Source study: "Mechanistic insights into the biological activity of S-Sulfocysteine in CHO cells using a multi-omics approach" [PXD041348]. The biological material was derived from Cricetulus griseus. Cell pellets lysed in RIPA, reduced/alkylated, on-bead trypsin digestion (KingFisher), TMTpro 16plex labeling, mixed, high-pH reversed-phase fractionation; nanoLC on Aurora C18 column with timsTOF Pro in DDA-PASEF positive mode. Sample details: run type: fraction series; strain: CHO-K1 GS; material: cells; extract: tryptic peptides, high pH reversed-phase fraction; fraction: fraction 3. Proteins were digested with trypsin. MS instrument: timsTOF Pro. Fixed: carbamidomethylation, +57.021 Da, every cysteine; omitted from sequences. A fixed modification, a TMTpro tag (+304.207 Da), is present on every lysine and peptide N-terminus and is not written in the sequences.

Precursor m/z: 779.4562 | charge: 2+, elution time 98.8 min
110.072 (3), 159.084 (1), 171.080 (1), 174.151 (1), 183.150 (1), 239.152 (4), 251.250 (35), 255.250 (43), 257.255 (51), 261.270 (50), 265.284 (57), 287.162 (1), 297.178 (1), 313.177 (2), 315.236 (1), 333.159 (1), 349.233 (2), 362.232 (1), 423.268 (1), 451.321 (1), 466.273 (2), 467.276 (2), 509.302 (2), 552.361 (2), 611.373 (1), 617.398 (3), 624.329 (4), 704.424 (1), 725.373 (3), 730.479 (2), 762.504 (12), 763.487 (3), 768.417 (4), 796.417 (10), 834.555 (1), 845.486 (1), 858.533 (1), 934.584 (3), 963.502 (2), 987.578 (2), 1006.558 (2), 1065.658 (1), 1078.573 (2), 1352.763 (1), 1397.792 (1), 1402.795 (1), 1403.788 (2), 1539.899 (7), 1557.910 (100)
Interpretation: GFDTAPLTK 90%
Elemental formula: C59[13C]14H118N12[15N]4O20
Calculated mass: 1556.9059 Da
Precursor error: -5.2 ppm
Share of listed intensity explained: 33%
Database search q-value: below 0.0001
Neutral mass: 1556.898 Da
Fragment assignments:
b1+	362.232
y1+	451.321
b2+	509.302
y2+	552.361
b3+	624.329
b4+	725.373
y4+	762.504
a5+	768.417
b5+	796.417
y6+	934.584
b7+	1006.558
precursor+	1557.910